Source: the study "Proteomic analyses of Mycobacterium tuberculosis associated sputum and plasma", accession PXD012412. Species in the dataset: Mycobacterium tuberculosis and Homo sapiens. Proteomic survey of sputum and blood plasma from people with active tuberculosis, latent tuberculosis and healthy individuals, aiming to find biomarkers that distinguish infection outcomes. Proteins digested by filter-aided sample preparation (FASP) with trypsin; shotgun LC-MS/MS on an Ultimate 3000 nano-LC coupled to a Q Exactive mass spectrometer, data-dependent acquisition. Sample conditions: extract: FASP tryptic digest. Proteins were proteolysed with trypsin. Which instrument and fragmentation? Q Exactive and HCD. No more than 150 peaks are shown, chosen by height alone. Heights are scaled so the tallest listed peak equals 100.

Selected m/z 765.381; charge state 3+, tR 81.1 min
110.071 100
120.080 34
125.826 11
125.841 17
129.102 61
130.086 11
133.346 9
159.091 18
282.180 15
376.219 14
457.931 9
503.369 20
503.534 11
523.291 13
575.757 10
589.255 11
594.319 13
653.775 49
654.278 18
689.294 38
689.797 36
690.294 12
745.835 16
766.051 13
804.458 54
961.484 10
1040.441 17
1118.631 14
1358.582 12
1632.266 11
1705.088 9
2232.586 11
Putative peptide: KGETFSCMVGHEALPLAFTQK (confidence 90%)
PTMs: none | Monoisotopic mass: 2293.1235 Da | Matched intensity: 72% | Backbone bonds with an ion: 7 of 20 | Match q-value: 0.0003 | Measured neutral mass: 2293.121 Da
Peak annotations: 376.22 y3, 594.32 y5, 804.46 y7, 1040.44 b10, 589.26 b11 2+, 653.78 b12 2+, 689.29 b13 2+, 745.84 b14 2+, 129.10 y1-H2O, 130.09 y1-NH3, 282.18 internal-ALP, 110.07 imm H, 120.08 imm F, 654.28 b12 2+ M+1, 689.80 b13 2+ M+1, 690.29 b13 2+ M+2